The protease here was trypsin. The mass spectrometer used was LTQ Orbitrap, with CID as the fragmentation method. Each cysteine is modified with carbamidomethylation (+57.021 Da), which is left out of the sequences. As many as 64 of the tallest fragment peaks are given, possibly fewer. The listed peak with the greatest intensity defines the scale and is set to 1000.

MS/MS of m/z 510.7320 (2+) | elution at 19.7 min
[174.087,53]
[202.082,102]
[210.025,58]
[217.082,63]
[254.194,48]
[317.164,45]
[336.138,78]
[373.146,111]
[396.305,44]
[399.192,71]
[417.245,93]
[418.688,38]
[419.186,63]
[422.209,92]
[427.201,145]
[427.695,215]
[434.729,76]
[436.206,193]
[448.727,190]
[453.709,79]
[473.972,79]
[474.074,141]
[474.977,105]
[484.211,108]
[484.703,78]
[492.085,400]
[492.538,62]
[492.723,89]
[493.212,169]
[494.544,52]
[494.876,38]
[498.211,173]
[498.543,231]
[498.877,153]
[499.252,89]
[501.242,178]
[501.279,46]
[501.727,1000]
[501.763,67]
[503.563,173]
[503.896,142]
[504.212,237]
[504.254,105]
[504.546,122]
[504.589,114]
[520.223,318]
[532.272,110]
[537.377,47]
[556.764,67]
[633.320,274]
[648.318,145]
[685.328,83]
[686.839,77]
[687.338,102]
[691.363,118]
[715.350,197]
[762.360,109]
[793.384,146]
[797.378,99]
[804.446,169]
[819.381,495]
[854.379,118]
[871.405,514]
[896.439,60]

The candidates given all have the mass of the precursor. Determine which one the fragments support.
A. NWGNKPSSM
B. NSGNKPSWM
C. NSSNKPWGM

NSGNKPSWM, choice B.

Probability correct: 99%
Fragment matches: 336.14 -> y2 | 520.22 -> y4 | 648.32 -> y5 | 762.36 -> y6 | 819.38 -> y7 | 453.71 -> y8^2 | 202.08 -> b2 | 373.15 -> b4 | 501.24 -> b5 | 685.33 -> b7 | 871.41 -> b8 | 436.21 -> b8^2 | 484.21 -> b5-NH3 | 854.38 -> b8-NH3 | 427.20 -> b8-H2O^2 | 427.70 -> b8-NH3^2 | 174.09 -> a2 | 501.73 -> precursor-H2O^2